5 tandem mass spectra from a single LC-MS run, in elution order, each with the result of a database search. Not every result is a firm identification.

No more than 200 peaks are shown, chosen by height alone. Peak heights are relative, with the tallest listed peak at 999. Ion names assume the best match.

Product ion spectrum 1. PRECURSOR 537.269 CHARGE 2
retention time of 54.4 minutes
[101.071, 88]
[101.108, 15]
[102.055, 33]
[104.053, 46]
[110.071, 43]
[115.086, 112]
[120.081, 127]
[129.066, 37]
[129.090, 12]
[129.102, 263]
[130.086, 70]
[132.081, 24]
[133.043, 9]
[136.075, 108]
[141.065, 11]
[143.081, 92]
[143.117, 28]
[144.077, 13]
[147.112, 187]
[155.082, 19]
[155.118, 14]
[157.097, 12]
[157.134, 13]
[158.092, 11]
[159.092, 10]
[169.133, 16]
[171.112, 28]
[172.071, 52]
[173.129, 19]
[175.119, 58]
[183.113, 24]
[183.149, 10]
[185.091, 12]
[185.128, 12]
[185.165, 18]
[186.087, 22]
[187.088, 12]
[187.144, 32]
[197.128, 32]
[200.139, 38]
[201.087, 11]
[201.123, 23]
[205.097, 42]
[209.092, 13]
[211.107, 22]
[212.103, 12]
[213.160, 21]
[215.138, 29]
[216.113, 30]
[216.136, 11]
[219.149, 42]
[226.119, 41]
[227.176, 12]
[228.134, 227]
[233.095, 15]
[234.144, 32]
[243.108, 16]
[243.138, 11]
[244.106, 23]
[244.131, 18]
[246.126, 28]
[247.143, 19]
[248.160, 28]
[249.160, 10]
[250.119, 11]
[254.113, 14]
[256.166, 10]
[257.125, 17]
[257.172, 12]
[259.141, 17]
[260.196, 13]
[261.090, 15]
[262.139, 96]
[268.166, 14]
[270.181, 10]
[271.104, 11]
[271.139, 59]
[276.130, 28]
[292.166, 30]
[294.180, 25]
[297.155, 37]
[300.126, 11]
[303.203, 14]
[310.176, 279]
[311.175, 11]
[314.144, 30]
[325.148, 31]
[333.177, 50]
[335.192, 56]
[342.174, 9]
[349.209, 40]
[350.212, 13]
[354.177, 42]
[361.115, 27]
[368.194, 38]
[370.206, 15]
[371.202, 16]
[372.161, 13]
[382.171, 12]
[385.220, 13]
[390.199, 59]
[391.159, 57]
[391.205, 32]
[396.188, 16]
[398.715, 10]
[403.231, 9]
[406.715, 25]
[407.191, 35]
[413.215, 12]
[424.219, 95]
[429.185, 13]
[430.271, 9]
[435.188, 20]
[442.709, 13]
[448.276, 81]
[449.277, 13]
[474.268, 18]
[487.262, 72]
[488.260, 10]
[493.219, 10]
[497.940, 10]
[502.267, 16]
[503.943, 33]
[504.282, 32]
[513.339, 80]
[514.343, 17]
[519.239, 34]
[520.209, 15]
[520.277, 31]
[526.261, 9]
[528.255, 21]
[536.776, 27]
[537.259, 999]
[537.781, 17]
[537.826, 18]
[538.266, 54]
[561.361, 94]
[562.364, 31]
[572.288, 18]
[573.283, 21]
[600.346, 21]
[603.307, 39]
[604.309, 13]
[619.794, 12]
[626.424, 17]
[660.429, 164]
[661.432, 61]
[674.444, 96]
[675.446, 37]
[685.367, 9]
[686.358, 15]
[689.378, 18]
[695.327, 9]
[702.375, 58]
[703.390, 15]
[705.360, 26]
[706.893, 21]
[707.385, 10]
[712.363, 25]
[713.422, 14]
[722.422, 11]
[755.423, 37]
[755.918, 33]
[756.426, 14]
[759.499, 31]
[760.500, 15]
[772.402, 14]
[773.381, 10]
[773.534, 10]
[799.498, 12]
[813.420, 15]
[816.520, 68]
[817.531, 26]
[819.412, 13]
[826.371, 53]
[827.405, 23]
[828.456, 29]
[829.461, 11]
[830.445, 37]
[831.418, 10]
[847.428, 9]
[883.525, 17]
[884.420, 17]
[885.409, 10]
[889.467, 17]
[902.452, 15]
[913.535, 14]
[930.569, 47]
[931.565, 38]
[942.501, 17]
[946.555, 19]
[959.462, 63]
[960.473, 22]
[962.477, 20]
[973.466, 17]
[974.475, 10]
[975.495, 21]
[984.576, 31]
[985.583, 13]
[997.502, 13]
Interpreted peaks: none
Match: unknown
Several fragments fit a peptide of similar m/z: VPGDKQTGAEIPLGVK/3 at m/z 536.97, with y1 at 147.112, b2 at 197.128, y3 at 303.203, y5 at 513.339, y6 at 626.424, y9 at 883.525, y10 at 984.576

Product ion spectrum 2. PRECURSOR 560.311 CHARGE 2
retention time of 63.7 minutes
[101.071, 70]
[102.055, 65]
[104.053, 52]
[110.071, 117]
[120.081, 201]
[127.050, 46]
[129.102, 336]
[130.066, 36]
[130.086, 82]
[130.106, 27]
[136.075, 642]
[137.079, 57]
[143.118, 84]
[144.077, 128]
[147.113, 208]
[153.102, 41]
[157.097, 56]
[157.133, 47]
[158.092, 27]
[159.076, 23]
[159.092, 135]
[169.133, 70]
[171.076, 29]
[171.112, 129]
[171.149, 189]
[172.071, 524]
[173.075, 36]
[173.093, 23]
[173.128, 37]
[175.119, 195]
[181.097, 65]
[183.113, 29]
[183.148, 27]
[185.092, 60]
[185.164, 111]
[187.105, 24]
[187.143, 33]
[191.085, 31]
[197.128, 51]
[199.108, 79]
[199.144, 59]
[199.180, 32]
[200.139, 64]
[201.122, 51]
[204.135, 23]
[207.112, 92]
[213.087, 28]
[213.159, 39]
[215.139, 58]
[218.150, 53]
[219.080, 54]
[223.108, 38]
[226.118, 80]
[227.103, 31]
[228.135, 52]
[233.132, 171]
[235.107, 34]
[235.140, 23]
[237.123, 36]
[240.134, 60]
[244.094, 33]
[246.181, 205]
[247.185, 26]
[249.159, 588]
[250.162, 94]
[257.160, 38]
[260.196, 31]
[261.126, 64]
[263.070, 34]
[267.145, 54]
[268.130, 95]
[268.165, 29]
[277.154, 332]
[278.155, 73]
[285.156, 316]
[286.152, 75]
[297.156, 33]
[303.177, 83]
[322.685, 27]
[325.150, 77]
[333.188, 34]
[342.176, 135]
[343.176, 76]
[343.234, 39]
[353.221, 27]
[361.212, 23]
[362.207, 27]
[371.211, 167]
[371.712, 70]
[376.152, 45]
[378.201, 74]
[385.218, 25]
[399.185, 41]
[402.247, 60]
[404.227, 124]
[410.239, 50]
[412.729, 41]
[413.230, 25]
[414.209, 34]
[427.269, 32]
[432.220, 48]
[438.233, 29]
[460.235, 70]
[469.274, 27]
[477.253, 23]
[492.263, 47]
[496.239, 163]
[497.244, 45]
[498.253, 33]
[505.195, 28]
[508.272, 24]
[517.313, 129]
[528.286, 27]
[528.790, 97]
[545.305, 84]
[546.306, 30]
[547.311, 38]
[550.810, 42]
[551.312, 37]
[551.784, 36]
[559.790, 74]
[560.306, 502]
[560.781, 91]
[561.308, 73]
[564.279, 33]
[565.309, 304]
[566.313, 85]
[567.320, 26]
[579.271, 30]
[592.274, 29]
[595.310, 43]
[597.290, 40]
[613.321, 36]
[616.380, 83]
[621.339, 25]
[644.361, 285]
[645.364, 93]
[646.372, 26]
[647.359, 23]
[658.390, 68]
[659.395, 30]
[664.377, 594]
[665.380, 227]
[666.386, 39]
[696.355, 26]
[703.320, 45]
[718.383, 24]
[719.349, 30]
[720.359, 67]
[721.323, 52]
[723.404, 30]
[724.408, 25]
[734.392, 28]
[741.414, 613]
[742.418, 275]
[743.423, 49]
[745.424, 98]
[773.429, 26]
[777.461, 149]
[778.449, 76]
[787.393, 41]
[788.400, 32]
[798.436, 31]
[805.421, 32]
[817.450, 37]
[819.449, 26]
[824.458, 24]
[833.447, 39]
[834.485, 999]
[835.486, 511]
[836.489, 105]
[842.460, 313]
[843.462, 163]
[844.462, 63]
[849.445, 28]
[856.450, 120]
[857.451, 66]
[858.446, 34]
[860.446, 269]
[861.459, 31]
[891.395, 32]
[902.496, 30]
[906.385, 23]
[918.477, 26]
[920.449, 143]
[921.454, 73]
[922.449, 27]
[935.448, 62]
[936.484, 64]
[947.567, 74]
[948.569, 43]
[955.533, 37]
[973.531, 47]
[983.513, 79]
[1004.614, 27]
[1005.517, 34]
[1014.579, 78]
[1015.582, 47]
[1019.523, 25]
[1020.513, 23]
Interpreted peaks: none
Match: no reliable match
Several fragments fit a peptide of similar m/z: M[Oxidation]LDEVLAASR/2 at m/z 560.79, with y1 at 175.119, b2 at 261.126, y3 at 333.188, b3 at 376.152, y4 at 404.227, b4 at 505.195, y5 at 517.313, y6 at 616.380, y7 at 745.424, y8 at 860.446, y9 at 973.531

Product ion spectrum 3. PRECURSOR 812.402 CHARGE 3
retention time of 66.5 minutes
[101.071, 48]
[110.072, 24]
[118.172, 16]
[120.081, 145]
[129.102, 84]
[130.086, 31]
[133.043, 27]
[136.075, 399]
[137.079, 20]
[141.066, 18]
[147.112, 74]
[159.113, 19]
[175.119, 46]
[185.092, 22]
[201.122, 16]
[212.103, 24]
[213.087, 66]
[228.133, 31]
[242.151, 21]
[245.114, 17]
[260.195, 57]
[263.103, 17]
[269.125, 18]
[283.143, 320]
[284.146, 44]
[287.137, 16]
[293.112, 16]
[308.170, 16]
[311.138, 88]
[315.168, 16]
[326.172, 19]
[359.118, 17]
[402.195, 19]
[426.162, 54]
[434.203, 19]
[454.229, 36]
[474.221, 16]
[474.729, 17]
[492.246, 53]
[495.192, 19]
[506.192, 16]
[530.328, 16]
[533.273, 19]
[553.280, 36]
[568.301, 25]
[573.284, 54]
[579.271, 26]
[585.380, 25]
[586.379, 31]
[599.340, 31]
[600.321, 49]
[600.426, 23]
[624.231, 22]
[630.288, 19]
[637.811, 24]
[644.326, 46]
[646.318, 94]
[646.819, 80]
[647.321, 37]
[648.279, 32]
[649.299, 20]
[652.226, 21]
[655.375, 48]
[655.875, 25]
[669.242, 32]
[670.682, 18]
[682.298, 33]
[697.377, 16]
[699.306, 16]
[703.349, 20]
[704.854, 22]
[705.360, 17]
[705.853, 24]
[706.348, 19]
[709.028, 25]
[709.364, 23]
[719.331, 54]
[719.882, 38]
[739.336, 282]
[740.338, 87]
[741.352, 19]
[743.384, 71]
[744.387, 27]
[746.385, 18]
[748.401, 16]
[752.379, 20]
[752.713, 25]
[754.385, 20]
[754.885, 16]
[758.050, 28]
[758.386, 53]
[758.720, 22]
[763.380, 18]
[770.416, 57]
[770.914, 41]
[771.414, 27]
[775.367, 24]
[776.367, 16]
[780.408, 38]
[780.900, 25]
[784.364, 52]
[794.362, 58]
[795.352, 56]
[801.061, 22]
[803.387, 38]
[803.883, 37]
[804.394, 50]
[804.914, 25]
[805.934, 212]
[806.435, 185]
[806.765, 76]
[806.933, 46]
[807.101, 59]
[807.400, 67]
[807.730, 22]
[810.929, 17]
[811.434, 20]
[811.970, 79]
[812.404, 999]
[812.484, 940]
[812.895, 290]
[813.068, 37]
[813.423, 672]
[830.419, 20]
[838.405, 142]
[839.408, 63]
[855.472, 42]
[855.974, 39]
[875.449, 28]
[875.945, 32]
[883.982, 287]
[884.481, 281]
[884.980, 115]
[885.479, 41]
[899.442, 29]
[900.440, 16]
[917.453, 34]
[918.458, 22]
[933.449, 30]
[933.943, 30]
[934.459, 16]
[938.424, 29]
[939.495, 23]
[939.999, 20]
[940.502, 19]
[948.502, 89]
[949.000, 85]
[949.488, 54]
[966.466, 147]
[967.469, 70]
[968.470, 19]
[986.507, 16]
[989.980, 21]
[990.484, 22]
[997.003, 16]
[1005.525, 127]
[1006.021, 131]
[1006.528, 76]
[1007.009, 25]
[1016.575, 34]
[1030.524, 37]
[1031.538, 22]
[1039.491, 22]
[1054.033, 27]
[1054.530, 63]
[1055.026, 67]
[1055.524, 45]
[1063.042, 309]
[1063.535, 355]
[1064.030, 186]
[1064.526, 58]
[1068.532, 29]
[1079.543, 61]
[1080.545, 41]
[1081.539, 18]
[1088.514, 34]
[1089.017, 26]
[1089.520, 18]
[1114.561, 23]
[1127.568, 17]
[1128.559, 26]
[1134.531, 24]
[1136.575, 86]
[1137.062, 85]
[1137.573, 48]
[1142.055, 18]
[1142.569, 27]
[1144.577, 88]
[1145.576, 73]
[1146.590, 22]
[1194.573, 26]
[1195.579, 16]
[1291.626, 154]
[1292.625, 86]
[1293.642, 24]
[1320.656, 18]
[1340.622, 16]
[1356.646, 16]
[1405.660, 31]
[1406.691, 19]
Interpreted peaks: y1 +R at 175.119, y4 +NYT at 553.280, y6 +GE at 739.336, y7 +V at 838.405, y8 +Q at 966.466, y9 +I at 1079.543, y10 +D at 1194.573, y11 +P at 1291.626, y11^2+ at 646.318, y12 +N at 1405.660, y12^2+ at 703.349, y14^2+ +SL at 803.387, b5 at 474.221, b6 +V at 573.284, b7 +A at 644.326, b8 +V at 743.384, b9 +S at 830.419, b10 +S at 917.453, b11 +L at 1030.524, b12 +N at 1144.577, b14 +PD at 1356.646, y8-H2O^2+ at 474.729, y11-NH3^2+ at 637.811, y20-NH3^2+ at 1088.514, b10-H2O at 899.442, b12-NH3 at 1127.568, b19-NH3^2+ at 933.449, b20-H2O^2+ at 989.980, parent^3+ at 812.404, int AVA at 242.151, int SLN at 315.168, int PDI at 326.172, int SSLN at 402.195, int PDIQ at 454.229, Imm-Q at 101.071, Imm-C(cam) at 133.043, Imm-Y at 136.075, Imm-Y isotope at 137.079, y11^2+ isotope at 646.819, y11^2+ 2nd isotope at 647.321, y6 isotope at 740.338, b8 isotope at 744.387, y14^2+ isotope at 803.883, y7 isotope at 839.408, b10-H2O isotope at 900.440, b10 isotope at 918.458, b19-NH3^2+ isotope at 933.943, y8 isotope at 967.469, y8 2nd isotope at 968.470, b20-H2O^2+ isotope at 990.484, y9 isotope at 1080.545, y9 2nd isotope at 1081.539, y20-NH3^2+ isotope at 1089.017, y20-NH3^2+ 2nd isotope at 1089.520, b12 isotope at 1145.576, y10 isotope at 1195.579, y11 isotope at 1292.625
Match: GKGC[Carbamidomethyl]AVAVSSLNPDIQVGENYTR (prob. 99%)
Chemical formula: C102H167N31O36S

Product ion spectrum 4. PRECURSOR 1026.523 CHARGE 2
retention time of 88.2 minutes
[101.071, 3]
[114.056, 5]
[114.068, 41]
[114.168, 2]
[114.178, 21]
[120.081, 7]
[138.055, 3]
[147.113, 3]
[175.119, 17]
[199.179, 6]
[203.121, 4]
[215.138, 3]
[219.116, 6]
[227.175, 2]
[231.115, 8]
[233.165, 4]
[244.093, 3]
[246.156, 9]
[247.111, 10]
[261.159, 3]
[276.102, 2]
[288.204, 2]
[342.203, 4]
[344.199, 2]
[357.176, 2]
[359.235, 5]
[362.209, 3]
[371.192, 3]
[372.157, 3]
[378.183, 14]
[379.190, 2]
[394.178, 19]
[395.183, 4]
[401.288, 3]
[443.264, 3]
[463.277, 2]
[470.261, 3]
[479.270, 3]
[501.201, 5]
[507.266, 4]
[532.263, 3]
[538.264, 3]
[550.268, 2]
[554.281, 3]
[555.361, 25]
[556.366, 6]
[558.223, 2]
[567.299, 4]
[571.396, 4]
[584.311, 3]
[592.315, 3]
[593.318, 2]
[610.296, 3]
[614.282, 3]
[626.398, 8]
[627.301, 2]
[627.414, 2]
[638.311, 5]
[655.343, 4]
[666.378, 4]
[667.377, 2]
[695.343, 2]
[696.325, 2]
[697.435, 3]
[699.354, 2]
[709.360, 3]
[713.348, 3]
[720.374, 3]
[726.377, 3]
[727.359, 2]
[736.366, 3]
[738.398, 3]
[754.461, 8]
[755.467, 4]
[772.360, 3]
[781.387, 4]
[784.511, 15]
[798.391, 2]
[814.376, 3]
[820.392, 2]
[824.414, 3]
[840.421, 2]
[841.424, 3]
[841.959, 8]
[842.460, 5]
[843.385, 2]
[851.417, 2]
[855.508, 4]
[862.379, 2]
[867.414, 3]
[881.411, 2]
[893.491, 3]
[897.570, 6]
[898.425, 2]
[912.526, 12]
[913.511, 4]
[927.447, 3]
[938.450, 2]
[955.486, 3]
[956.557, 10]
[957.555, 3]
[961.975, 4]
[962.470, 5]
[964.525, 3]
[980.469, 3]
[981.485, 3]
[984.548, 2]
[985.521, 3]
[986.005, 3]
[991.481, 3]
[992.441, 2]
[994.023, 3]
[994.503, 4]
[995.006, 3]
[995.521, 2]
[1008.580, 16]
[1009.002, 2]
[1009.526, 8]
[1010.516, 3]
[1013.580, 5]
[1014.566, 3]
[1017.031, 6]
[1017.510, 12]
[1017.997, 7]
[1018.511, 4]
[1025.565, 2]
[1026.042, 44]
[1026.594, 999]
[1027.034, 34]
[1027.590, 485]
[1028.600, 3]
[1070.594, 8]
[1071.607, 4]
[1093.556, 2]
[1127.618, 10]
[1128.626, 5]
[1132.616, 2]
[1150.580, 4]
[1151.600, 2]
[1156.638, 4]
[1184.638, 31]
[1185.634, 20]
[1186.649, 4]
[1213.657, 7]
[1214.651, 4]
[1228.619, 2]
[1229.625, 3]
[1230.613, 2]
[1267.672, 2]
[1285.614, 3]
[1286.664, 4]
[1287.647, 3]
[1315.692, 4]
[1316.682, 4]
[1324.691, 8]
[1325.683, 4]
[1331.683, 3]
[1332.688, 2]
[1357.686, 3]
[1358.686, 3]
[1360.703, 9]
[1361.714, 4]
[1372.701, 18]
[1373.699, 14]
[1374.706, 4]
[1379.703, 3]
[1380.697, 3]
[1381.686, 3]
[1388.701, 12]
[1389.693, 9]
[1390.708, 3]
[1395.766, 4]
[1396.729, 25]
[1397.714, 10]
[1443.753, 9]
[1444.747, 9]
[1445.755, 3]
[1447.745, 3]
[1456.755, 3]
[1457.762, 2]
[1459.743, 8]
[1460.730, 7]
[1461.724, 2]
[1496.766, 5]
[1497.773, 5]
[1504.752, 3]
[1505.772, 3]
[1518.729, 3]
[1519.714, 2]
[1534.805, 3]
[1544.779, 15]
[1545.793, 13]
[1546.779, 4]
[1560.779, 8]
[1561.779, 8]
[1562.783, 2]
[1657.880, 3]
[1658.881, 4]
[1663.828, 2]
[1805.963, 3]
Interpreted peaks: y1 +R at 175.119, y2 +A at 246.156, y3 +I at 359.235, y5 +PV at 555.361, y6 +A at 626.398, y7 +A at 697.435, y8 +G at 754.461, y9 +T at 855.508, y10 +G at 912.526, y11 +T at 1013.580, y12 +G at 1070.594, y13 +G at 1127.618, y14 +G at 1184.638, y15 +M at 1315.692, y16 +G at 1372.701, y17 +A at 1443.753, y18 +T at 1544.779, y19 +I at 1657.880, b2 +M[Oxidation]V at 247.111, b3 +F at 394.178, b4 +I at 507.266, b7 +TAG at 736.366, b8 +M at 867.414, y14-NH3^2+ at 584.311, b4-CH4SO at 443.264, a2 at 219.116, a4 at 479.270, parent-CH4SO^2+ at 994.023, parent-H2O^2+ at 1017.031, parent-NH3^2+ at 1017.510, int FIT-H2O at 344.199, int FIT at 362.209, Imm-F at 120.081, b3 isotope at 395.183, y5 isotope at 556.366, y8 isotope at 755.467, y12 isotope at 1071.607, y13 isotope at 1128.626, y14 isotope at 1185.634, y16 isotope at 1373.699, y16 2nd isotope at 1374.706, y17 isotope at 1444.747, y17 2nd isotope at 1445.755, y18 isotope at 1545.793, y19 isotope at 1658.881
Match: M[Oxidation]VFITAGMGGGTGTGAAPVIAR selected as M+1 (prob. 90%)
Chemical formula: C88H147N25O27S2

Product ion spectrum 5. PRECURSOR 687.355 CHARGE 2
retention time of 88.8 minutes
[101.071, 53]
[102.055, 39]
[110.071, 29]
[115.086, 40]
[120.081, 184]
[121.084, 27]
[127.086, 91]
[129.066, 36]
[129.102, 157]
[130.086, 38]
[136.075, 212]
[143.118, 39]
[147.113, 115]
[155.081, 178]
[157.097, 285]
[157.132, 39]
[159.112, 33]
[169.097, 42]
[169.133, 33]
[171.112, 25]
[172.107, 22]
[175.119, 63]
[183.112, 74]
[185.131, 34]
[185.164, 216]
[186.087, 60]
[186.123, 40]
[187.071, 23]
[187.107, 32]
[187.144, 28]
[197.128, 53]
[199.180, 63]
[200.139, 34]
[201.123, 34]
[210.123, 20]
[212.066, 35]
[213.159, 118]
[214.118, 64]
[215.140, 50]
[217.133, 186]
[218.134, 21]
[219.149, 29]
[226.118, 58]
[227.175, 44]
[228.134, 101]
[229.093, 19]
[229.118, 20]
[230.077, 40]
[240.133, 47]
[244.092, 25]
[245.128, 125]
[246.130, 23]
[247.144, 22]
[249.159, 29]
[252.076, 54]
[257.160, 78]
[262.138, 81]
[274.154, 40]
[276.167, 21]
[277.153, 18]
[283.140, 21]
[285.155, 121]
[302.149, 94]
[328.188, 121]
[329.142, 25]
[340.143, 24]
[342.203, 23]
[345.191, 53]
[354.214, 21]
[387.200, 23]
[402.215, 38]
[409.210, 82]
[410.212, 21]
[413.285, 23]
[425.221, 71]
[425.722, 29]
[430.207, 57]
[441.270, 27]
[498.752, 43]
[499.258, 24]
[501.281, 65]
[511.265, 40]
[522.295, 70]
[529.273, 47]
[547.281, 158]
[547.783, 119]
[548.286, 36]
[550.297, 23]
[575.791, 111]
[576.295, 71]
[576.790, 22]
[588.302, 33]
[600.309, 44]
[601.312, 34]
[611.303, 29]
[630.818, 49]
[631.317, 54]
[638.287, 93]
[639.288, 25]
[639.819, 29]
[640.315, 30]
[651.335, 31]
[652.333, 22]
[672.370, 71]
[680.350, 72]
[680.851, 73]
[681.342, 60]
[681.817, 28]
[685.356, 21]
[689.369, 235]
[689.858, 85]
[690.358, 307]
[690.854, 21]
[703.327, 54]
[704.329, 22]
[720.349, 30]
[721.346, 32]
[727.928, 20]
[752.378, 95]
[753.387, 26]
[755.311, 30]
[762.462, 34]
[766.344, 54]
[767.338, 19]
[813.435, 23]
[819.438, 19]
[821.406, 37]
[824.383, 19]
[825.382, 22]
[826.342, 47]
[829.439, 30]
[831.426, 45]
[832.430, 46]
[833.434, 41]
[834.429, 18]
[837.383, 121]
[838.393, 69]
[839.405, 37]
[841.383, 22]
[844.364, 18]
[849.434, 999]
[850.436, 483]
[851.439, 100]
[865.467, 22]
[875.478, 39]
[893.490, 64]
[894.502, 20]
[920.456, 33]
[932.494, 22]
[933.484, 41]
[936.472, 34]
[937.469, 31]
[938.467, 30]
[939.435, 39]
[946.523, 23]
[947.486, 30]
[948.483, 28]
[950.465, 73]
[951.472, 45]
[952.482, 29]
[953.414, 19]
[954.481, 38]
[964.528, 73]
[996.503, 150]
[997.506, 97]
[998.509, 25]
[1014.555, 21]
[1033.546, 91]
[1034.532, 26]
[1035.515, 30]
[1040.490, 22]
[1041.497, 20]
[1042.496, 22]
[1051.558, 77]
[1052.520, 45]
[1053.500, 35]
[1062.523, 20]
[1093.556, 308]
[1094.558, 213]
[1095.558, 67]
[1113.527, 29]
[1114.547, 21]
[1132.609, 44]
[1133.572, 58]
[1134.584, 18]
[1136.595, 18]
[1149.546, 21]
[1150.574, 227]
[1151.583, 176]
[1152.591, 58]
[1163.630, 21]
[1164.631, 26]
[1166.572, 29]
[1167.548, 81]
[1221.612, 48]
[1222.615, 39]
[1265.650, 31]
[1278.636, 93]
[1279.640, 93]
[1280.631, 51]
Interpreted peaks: y1 +K at 147.113, y2 +D at 262.138, y4 +FL at 522.295, y5 +Y at 685.356, b5 at 588.302, b6 +T at 689.369, y1-H2O at 129.102, y1-NH3 at 130.086, Imm-E at 102.055, Imm-F at 120.081, Imm-Y at 136.075, Imm-F isotope at 121.084
Match: KSESRTYFLDK (prob. 45%)

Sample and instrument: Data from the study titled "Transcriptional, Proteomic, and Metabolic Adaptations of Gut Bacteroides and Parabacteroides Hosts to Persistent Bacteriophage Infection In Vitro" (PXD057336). The proteins had been digested by trypsin. Instrument and fragmentation method: Orbitrap Exploris 480, HCD.